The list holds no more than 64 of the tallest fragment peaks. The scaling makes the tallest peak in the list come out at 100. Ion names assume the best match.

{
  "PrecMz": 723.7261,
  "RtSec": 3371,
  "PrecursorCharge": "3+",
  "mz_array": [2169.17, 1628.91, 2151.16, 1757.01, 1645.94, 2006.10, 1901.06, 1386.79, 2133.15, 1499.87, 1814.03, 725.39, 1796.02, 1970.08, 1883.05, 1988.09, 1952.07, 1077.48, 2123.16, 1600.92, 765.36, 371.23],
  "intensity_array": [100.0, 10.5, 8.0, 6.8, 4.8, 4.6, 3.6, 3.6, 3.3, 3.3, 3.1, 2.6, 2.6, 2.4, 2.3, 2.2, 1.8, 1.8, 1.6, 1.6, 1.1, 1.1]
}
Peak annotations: b13 (1386.79), b14 +I (1499.87), b15 +E (1628.91), b16 +K (1757.01), b17 +G (1814.03), b18 +S (1901.06), b19 +S (1988.09), b17-18 (1796.02), b18-18 (1883.05), b19-18 (1970.08), a15 (1600.92), precursor (2169.17), int IEK (371.23)
Match: ASFGVRRLIGVTEIEKGSSY, 0.90
Theoretical neutral mass: 2168.1590 Da | Precursor mass error: -1.1 ppm | Backbone bonds with an ion: 7 of 19 | From protein: 1-acyl-sn-glycerol-3-phosphate acyltransferase gamma (AGPAT3, Q9NRZ7) | Location: 348-367 | Protein's organism: Homo sapiens | Precursor neutral mass: 2168.156 Da | Residues whose order the peaks leave open: A1-E13

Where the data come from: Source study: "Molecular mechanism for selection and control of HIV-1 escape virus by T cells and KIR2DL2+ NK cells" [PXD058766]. Species in the dataset: Homo sapiens and Human immunodeficiency virus 1. Recorded for this sample: strain: CD4.221-C*12:02; material: B lymphoblastoid cells; treatment: HIV-1 NL4-3 PolV472A infection; genotype: virus Pol V472A mutant; time: 3 days post infection; extract: HLA class I peptides (W6/32 immunoprecipitation); fraction: even fraction pool. Prep note: protease digestion skipped. The spectra were recorded on Q Exactive HF.